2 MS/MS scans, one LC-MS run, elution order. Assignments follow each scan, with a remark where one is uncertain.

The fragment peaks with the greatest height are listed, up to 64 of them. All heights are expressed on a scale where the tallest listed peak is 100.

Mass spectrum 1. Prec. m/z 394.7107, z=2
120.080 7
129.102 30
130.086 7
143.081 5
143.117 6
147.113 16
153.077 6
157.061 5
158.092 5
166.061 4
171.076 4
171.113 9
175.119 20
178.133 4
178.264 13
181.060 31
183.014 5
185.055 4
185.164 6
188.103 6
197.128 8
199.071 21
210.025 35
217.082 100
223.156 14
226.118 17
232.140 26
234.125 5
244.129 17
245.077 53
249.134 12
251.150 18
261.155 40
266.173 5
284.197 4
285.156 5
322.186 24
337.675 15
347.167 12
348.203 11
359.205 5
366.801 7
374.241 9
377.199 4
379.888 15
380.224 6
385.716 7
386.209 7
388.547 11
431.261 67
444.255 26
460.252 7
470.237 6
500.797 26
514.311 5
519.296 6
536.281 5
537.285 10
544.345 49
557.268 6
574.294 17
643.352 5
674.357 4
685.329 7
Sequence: DELGLNK - 85%
PTMs: none; Backbone bonds with an ion: 5 of 6; Taxon: Mus musculus; Stretches of unproven order: D1-E2
Annotated peaks: 129.102 y1-18, 130.086 y1-17, 147.113 y1, 217.082 a2, 244.129 y2-17, 245.077 b2, 261.155 y2, 284.197 int. LGL, 285.156 int. GLN, 374.241 y3, 431.261 y4, 544.345 y5

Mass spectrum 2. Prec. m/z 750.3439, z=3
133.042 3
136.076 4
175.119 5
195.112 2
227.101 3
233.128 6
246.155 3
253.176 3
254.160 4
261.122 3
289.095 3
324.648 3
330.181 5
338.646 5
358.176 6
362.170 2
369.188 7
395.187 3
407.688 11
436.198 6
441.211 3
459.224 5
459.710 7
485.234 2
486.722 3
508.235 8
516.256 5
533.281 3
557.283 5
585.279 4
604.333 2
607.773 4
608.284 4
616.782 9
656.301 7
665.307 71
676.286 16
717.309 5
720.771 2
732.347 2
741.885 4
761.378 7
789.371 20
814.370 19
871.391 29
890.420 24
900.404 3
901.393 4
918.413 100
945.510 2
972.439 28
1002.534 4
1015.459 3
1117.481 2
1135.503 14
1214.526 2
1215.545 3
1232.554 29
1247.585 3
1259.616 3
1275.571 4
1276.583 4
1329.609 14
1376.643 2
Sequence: no reliable match

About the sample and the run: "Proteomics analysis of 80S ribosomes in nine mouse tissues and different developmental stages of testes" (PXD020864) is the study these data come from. The specimen is from Mus musculus. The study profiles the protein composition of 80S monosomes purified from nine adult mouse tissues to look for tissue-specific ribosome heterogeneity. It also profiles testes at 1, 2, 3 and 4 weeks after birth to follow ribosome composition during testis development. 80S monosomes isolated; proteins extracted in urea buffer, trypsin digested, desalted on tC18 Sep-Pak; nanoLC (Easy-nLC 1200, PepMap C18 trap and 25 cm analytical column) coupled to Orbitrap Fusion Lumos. Conditions of this sample: material: liver; time: adult; extract: 80S ribosome (monosome) proteins. The protease here was trypsin. Fragmentation was carried out by HCD, with Orbitrap Fusion Lumos as the instrument.